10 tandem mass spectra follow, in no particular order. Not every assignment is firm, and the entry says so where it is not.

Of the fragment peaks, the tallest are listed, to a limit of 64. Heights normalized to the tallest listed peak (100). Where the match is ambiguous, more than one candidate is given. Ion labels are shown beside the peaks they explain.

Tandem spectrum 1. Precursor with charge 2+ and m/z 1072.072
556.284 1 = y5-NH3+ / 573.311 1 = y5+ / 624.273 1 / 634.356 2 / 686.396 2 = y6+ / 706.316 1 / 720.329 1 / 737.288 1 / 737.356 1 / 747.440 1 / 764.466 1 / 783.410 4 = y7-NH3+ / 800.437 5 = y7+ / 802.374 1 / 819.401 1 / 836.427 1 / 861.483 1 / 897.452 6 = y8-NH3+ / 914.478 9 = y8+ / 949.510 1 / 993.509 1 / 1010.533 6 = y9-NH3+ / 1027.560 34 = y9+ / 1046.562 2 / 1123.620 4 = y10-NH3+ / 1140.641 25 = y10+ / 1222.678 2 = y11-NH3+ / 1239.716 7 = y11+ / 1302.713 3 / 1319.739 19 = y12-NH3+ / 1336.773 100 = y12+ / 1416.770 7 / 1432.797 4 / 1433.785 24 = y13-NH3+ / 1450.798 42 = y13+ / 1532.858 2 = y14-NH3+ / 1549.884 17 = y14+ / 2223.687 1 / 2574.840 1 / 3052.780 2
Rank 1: NQSTYVNPVILNNINNAVR
Estimated confidence: firm, 99%
Not ruled out: -
Modified residues: none
Elemental formula: C92H151N29O30
Protein match: DUF3298 domain-containing protein (CD630_35800, Q181I4)
Protein positions: 43-61
Organism: Clostridioides difficile

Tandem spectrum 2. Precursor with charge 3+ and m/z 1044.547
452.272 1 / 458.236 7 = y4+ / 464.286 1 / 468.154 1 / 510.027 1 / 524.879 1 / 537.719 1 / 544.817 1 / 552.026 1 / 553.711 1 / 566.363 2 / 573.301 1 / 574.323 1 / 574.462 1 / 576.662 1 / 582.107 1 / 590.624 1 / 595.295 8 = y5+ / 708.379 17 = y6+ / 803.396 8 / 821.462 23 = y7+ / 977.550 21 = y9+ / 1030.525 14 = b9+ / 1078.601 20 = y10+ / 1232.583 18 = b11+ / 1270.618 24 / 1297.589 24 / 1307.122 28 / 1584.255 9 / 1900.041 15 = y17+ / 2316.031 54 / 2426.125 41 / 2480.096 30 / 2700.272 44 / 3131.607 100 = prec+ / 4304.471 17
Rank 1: KDDISQMLVSDPTSIFYLTGVLIHPGER
Estimated confidence: good, 90%
Not ruled out: -
Modified residues: none
Elemental formula: C140H223N35O44S
Protein match: Peptidase, M24 family (CD630_26130, Q182U6)
Protein positions: 15-42
Organism: Clostridioides difficile

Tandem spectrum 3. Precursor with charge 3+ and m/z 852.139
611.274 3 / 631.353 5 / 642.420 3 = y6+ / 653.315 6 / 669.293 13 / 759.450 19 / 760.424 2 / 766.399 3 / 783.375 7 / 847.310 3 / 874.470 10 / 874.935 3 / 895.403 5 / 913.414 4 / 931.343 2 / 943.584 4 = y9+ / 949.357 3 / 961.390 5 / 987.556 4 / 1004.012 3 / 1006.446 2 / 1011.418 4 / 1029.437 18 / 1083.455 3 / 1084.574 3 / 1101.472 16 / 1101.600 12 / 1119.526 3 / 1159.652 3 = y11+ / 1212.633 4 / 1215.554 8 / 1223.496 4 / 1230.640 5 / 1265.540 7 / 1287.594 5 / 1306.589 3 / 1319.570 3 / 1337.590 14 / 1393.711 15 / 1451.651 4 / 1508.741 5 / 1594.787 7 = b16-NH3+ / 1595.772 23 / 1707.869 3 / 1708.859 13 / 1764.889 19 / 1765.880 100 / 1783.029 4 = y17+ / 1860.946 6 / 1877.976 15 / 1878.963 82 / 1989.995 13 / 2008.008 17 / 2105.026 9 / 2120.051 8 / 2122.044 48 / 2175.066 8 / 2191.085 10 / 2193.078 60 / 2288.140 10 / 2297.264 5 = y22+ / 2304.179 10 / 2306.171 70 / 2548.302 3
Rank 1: GSIDANTIIGDPIKTDTTVVVPISK
Estimated confidence: tentative, 60%
Not ruled out: -

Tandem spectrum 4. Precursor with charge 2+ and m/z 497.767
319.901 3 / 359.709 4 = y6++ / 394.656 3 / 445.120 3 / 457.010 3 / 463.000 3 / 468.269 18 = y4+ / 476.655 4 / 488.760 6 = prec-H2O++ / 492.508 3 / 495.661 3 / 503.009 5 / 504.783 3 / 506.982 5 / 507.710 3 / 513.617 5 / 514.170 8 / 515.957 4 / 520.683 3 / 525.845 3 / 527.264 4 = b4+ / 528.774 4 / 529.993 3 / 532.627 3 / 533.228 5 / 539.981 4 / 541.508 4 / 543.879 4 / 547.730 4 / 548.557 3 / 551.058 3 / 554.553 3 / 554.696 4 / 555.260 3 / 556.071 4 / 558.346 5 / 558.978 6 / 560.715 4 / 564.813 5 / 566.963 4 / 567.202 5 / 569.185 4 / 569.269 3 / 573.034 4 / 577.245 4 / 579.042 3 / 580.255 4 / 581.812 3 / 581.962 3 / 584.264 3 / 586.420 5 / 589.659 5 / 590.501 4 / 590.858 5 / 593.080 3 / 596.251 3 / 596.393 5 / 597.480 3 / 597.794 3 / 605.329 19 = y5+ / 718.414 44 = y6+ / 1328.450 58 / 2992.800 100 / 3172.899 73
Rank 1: FEIHHGVR
Estimated confidence: good, 90%
Not ruled out: -
Modified residues: none
Elemental formula: C45H67N15O11
Protein match: Chaperone protein ClpB (clpB, Q187Y8)
Protein positions: 362-369
Organism: Clostridioides difficile

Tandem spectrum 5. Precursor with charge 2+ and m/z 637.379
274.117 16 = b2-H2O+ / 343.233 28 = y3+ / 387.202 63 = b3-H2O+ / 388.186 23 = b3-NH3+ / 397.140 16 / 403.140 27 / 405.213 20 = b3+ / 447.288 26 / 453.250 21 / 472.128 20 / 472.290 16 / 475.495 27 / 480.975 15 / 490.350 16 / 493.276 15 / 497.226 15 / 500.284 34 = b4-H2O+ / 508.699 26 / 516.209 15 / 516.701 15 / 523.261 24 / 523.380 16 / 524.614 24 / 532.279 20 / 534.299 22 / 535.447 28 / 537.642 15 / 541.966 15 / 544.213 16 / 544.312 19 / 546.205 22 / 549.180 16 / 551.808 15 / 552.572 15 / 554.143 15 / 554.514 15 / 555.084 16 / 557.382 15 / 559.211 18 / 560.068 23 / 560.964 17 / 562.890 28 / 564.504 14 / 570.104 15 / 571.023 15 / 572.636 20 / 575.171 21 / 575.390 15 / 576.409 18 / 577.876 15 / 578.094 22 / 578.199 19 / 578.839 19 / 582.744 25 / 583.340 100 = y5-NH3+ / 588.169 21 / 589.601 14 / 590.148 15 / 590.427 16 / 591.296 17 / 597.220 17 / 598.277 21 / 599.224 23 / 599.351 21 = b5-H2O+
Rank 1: QYLLVGEKPVK
Estimated confidence: tentative, 60%
Not ruled out: -

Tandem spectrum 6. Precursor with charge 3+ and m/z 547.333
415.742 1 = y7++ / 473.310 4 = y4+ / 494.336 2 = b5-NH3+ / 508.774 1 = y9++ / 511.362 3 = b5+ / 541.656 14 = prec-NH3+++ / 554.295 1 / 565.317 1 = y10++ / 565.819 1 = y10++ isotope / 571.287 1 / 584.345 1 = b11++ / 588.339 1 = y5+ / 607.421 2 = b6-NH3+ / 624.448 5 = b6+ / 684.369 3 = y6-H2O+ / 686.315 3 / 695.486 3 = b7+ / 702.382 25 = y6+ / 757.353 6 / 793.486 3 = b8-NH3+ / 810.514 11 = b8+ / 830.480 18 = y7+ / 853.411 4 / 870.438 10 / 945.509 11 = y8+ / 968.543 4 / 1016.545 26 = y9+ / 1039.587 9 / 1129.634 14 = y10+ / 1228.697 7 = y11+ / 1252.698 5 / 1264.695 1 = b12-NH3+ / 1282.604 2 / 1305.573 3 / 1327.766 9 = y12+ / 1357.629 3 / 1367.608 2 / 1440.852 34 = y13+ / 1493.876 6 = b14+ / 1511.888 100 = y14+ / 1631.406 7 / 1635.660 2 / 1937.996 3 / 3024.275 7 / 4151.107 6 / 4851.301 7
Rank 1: KALVVIADKNDNVIK
Estimated confidence: firm, 99%
Not ruled out: -
Modified residues: none
Elemental formula: C73H130N20O22
Protein match: Large ribosomal subunit protein uL4 (rplD, Q18CF9)
Protein positions: 151-165
Organism: Clostridioides difficile

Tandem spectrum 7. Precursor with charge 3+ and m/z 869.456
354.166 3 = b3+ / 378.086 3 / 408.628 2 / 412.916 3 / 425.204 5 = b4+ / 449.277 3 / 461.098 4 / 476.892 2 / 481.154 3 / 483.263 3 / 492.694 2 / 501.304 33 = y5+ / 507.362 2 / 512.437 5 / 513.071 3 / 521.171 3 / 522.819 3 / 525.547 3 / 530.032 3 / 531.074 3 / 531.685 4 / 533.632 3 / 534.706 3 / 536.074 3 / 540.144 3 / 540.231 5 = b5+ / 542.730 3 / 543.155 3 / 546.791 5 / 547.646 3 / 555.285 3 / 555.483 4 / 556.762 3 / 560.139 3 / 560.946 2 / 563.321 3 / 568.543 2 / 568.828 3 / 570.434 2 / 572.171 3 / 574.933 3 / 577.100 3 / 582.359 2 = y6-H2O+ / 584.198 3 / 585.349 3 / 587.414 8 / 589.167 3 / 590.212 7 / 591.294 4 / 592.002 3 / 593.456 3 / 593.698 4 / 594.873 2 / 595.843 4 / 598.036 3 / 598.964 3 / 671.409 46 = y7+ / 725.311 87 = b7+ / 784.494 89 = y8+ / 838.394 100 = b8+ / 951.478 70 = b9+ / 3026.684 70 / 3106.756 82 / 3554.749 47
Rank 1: [-17.0265]-QELADQGLLVEDWGGEVIAVPVSAK
Estimated confidence: good, 90%
Not ruled out: -
Modified residues: cyclisation to pyroglutamate on the N-terminus
Elemental formula: C117H184N28O39
Protein match: Translation initiation factor IF-2 (infB, Q18BH4)
Protein positions: 269-293
Organism: Clostridioides difficile

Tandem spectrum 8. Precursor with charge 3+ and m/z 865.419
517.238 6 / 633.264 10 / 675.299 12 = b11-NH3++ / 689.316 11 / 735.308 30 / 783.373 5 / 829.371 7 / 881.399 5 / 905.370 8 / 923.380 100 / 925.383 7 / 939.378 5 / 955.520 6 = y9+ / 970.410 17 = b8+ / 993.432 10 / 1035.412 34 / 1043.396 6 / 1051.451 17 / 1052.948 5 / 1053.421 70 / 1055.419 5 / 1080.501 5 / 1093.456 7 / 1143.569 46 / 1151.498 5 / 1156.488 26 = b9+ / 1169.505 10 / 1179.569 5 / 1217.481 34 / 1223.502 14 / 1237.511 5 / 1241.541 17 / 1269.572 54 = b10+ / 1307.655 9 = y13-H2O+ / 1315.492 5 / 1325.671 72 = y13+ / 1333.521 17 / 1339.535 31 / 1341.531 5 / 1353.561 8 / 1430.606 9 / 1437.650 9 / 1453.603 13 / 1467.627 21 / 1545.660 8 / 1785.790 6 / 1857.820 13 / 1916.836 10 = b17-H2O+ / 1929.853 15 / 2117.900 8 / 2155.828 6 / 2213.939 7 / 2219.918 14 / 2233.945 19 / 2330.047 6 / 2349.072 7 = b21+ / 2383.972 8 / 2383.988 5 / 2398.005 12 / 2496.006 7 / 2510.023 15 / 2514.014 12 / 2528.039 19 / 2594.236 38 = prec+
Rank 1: RMDGYEAFWLPGTDHASIATEVK
Estimated confidence: tentative, 60%
Not ruled out: -

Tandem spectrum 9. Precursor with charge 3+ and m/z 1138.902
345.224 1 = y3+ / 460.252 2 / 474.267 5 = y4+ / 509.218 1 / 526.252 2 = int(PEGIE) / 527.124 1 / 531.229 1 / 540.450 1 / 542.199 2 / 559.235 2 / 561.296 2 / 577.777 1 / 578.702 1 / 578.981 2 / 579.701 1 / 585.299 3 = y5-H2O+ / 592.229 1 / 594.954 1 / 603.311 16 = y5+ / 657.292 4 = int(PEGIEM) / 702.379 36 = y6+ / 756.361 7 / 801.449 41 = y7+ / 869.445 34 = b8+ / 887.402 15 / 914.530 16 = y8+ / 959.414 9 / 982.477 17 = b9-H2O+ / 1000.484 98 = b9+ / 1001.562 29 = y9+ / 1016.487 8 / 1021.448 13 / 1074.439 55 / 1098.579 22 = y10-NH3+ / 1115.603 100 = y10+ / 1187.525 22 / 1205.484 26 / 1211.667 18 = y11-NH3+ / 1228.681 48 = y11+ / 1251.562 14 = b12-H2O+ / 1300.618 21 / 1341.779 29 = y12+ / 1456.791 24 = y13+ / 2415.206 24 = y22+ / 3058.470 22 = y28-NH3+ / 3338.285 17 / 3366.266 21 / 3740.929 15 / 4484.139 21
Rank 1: LPEGIEMVMPGDNVTM[+15.9949]EVDLINSIVVEEGLR
Estimated confidence: good, 85%
Not ruled out: -
Modified residues: oxidation on M16
Elemental formula: C146H244N36O51S3
Protein match: Elongation factor Tu (tuf1, Q18CE4)
Protein positions: 347-377
Organism: Clostridioides difficile

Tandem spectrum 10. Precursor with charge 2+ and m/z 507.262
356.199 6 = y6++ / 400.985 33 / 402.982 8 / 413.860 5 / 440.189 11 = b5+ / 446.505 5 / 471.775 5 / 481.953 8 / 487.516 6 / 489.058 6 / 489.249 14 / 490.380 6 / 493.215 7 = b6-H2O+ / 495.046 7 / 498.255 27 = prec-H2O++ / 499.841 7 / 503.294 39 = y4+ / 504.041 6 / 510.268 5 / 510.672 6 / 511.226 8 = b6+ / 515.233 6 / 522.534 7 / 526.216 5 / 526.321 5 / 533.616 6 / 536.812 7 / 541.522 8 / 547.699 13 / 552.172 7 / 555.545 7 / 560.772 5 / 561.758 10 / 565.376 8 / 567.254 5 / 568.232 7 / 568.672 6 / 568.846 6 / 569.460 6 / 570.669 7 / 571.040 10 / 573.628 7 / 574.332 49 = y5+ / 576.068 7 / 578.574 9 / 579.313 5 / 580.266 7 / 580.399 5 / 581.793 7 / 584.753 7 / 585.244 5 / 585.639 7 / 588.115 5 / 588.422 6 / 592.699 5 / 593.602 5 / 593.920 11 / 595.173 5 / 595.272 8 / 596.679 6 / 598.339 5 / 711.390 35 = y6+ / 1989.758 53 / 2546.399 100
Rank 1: SSAGHALNTR
Estimated confidence: good, 90%
Not ruled out: -
Modified residues: none
Elemental formula: C40H68N16O15
Protein match: Probable butyrate kinase (buk2, Q181W4)
Protein positions: 151-160
Organism: Clostridioides difficile

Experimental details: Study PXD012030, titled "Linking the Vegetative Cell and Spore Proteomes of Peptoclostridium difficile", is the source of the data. Organism: Clostridioides difficile 630. Experimental condition: strain: 630; method: 15N metabolic labelling; ZIC-HILIC fractionation; nanoLC FT-ICR MS/MS. The digest was prepared with trypsin.